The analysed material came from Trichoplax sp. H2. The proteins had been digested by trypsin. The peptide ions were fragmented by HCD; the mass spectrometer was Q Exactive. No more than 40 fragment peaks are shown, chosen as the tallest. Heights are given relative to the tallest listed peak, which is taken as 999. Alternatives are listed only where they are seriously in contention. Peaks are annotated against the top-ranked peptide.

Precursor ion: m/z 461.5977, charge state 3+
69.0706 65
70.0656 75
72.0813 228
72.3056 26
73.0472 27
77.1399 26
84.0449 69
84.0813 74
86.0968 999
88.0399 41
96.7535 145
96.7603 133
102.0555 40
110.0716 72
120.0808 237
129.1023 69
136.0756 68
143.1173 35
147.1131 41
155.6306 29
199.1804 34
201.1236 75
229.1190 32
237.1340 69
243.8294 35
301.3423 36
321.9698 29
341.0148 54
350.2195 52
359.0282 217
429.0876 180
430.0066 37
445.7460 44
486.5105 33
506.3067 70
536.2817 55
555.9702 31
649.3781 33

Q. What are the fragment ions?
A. y1 +K (147.11), y4 +FNQ (536.28), b2 +VH (237.13), b3 +L (350.22), b5 +VG (506.31), y1-H2O (129.10), int ID-CO (201.12), int ID (229.12), imm. V (72.08), imm. Q-NH3 (84.04), imm. K-NH3 (84.08), imm. L/I (86.10), imm. D (88.04), imm. H (110.07), imm. F (120.08)

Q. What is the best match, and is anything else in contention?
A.
1) VHLVGIDIFNQK (0.99)

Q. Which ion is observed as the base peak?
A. It is imm. L/I at m/z 86.0968: the immonium ion of leucine or isoleucine.

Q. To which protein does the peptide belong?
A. Eukaryotic translation initiation factor 5A (TRIADDRAFT_27257, B3RZU6, Trichoplax adhaerens), residues 55 to 66.